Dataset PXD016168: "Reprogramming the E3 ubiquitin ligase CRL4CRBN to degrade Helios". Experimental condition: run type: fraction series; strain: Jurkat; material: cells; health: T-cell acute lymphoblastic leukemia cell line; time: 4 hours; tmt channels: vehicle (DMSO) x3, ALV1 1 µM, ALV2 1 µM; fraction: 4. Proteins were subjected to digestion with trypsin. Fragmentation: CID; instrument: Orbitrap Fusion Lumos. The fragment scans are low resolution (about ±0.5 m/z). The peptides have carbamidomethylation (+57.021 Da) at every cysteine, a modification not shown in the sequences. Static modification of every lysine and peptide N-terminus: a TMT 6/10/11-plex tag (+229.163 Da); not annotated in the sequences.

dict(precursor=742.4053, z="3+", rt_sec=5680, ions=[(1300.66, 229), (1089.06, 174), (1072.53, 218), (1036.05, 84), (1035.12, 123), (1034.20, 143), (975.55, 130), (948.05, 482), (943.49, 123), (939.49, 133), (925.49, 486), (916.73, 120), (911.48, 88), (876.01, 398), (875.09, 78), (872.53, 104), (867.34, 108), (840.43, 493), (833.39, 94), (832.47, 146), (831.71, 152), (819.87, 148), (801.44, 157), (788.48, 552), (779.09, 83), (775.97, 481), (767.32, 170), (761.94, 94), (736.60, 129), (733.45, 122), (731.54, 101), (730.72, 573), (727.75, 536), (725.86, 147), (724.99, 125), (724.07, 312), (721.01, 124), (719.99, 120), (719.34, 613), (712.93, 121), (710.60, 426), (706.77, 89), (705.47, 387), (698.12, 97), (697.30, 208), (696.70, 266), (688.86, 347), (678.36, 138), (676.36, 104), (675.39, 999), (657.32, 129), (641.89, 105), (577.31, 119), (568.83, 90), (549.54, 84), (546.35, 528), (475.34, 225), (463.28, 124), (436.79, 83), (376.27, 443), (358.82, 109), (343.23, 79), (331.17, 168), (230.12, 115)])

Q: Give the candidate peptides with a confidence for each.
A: TPLMEAAENNHLEAVK
ID confidence: near certain

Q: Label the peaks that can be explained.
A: 376.27 y1, 475.34 y2, 546.35 y3, 675.39 y4, 788.48 y5, 577.31 y8^2, 712.93 y11^2, 948.05 y15^2, 331.17 b1, 801.44 b5, 872.53 b6, 943.49 b7, 1072.53 b8, 1300.66 b10, 719.34 b11^2, 775.97 b12^2, 840.43 b13^2, 876.01 b14^2, 641.89 y9^2 or b10-18^2, 925.49 y6 or b15^2, 736.60 p-18^3, 676.36 y4+i

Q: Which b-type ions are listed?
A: b1, b5, b6, b7, b8, b10, b11, b12, b13 and b14.

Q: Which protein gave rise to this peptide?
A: Histone-lysine N-methyltransferase EHMT1 (EHMT1, Q9H9B1), residues 808 to 823.

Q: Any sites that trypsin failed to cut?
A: None were missed.